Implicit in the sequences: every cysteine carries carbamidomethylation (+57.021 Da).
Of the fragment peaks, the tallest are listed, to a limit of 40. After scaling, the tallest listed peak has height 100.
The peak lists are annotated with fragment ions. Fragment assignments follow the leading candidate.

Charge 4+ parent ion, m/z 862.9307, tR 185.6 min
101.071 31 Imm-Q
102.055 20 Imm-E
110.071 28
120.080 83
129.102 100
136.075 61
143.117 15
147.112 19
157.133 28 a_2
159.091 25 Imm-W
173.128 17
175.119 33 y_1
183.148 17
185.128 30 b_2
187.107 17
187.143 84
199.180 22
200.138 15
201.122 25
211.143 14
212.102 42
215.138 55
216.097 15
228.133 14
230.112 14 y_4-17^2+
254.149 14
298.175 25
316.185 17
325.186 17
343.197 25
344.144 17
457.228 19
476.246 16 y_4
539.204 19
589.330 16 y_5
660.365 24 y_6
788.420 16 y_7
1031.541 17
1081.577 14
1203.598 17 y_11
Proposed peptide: ALLSAPNPDDPLANDVAEQWKTNEAQAIETAR [0.60] or another sequence or form [0.40]

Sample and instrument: The sample was taken from Homo sapiens. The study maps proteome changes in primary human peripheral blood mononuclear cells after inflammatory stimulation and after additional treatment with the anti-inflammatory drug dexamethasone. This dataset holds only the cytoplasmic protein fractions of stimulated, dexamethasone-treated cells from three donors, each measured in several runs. Fragmentation = HCD.